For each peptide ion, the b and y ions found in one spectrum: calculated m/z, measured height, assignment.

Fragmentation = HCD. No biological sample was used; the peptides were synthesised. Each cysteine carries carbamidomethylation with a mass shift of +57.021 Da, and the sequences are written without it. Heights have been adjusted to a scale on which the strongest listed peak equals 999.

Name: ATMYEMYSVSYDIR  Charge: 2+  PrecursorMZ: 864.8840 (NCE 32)
173.0921 110 b2
175.1190 230 y1
288.2030 999 y2
304.1326 90 b3
403.2299 80 y3
467.1959 60 b4
566.2933 60 y4
596.2385 70 b5
653.3253 320 y5
727.2789 20 b6
752.3937 200 y6
839.4258 659 y7
1002.4891 619 y8
1133.5295 529 y9
1262.5721 460 y10
1425.6355 260 y11
1556.6760 40 y12

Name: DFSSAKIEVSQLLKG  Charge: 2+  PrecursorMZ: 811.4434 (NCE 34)
204.1343 999 y2
263.1026 430 b2
317.2183 290 y3
350.1347 160 b3
430.3024 110 y4
437.1667 40 b4
439.7163 30 b8++
489.2505 80 b9++
508.2038 140 b5
532.7666 50 b10++
557.8452 60 y10++
558.3610 60 y5
593.3637 30 y11++
596.7958 40 b11++
636.2988 70 b6
636.8797 40 y12++
645.3930 150 y6
653.3379 70 b12++
680.3958 110 y13++
744.4614 90 y7
749.3828 250 b7
753.9299 50 y14++
873.5040 190 y8
878.4254 270 b8
977.4938 180 b9
986.5881 210 y9
1064.5259 80 b10
1114.6830 130 y10
1185.7201 50 y11
1192.5845 240 b11
1272.7522 50 y12
1305.6685 120 b12
1359.7842 40 y13
1418.7526 40 b13

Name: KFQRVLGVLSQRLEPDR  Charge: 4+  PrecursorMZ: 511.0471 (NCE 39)
175.1190 509 y1
276.1707 10 b2
280.6688 30 b4++
290.1459 10 y2
386.7451 30 b6++
387.1987 250 y3
457.2462 20 y7++
464.7900 10 b8++
500.7621 100 y8++
516.2413 50 y4
546.6530 30 y14+++
557.3042 130 y9++
589.3392 240 y15+++
606.8384 30 y10++
629.3253 80 y5
635.3491 250 y11++
638.3621 999 y16+++
691.8912 120 y12++
741.4254 90 y13++
772.4828 30 b6
829.5043 20 b7
883.5052 20 y15++

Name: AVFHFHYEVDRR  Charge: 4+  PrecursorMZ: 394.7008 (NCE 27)
166.1137 170 y2++
171.1128 80 b2
175.1190 60 y1
273.1613 60 y4++
325.4983 20 y7+++
331.2201 90 y2
337.6826 20 y5++
374.5211 40 y8+++
419.2143 150 y6++
420.2074 879 y9+++
469.2302 919 y10+++
487.7438 260 y7++
502.2530 150 y11+++
545.3154 10 y4
561.2780 999 y8++
629.8074 220 y9++
703.3416 30 y10++
837.4213 10 y6

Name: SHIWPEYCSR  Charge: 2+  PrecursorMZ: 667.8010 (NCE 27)
175.1190 20 y1
225.0982 999 b2
338.1823 909 b3
406.1738 20 y6++
499.2134 20 y7++
524.2616 200 b4
585.2449 60 y4
621.3143 20 b5
624.2849 60 y9++
714.2875 30 y5
811.3403 989 y6
997.4196 809 y7
1110.5037 460 y8

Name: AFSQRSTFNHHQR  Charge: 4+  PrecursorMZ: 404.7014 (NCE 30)
175.1190 200 y1
219.1128 70 b2
220.6219 210 y3++
289.1513 230 y4++
303.1775 460 y2
346.1728 60 y5++
419.7070 40 y6++
437.5536 50 y10+++
440.2365 649 y3
466.5642 999 y11+++
470.2308 50 y7++
513.7468 60 y8++
515.5870 420 y12+++
577.2953 170 y4
591.7974 10 y9++
655.8267 50 y10++
691.3383 130 y5
699.3427 90 y11++

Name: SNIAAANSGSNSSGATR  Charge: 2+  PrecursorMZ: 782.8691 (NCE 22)
175.1190 107 y1
202.0822 428 b2
276.1666 178 y2
315.1663 606 b3
347.2037 71 y3
386.2034 642 b4
404.2252 178 y4
457.2405 571 b5
491.2572 143 y5
528.2776 500 b6
578.2892 178 y6
590.2711 71 y13++
625.7896 321 y14++
642.3206 214 b7
682.3317 357 y15++
692.3322 143 y7
729.3526 321 b8
779.3642 214 y8
786.3741 36 b9
836.3857 642 y9
873.4061 71 b10
923.4177 642 y10
987.4490 71 b11
1037.4607 999 y11
1074.4811 71 b12
1108.4978 963 y12
1161.5131 71 b13
1179.5349 749 y13
1250.5720 500 y14
1289.5717 71 b15

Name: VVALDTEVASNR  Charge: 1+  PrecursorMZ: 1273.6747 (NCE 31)
175.1190 190 y1
270.1812 60 b3
376.1939 60 y3
447.2310 80 y4
498.2922 40 b5
546.2994 260 y5
675.3420 30 y6
728.3825 150 b7
776.3897 999 y7
827.4509 60 b8
891.4166 60 y8
1075.5378 30 y10

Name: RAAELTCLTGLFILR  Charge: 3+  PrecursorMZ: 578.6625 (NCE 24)
175.1190 70 y1
274.6814 20 y4++
288.2030 100 y2
321.6821 100 b6++
331.2234 20 y5++
401.2871 160 y3
401.6974 80 b7++
410.2580 100 y7++
428.2252 70 b4
458.2395 150 b8++
508.7633 400 b9++
537.2740 70 b10++
541.3093 230 b5
546.8154 90 y9++
548.3555 689 y4
593.8161 70 b11++
597.3392 70 y10++
642.3569 250 b6
661.4396 220 y5
718.4610 999 y6
753.9211 110 y13++
802.3876 569 b7
819.5087 879 y7
915.4717 310 b8
932.5928 210 y8
1016.5193 30 b9
1073.5408 180 b10
1092.6234 90 y9

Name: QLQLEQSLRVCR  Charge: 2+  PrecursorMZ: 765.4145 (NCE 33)
175.1190 999 y1
242.1499 685 b2
335.1496 360 y2
370.2085 558 b3
434.2180 360 y3
459.7505 767 y7++
483.2926 35 b4
524.2719 46 y8++
580.8138 186 y9++
590.3192 58 y4
612.3351 70 b5
644.8431 476 y10++
678.3586 58 b11++
701.3852 441 y11++
703.4032 58 y5
790.4352 139 y6
918.4938 302 y7
1047.5364 209 y8
1096.6110 139 b9
1160.6205 186 y9
1288.6791 128 y10
1355.7100 360 b11

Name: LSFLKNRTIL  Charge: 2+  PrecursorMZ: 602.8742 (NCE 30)
132.1019 40 y1
201.1234 210 b2
245.1860 50 y2
348.1918 260 b3
372.7400 60 y6++
429.2820 130 y7++
430.2610 70 b7++
461.2758 90 b4
480.7849 340 b8++
502.3347 60 y4
502.8162 659 y8++
537.3269 589 b9++
546.3322 999 y9++
616.3777 509 y5
744.4727 789 y6
857.5567 380 y7
859.5148 50 b7
960.5625 90 b8
1004.6251 230 y8
1091.6571 100 y9

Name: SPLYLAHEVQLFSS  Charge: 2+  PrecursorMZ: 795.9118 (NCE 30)
106.0499 50 y1
185.0921 100 b2
193.0819 380 y2
298.1761 130 b3
340.1503 140 y3
456.2347 130 b8++
461.2395 110 b4
505.7689 120 b9++
569.7982 999 b10++
574.3235 50 b5
626.3402 210 b11++
645.3607 50 b6
782.4196 100 b7
911.4622 250 b8
1010.5306 480 b9
1138.5891 879 b10
1251.6732 609 b11
1398.7416 80 b12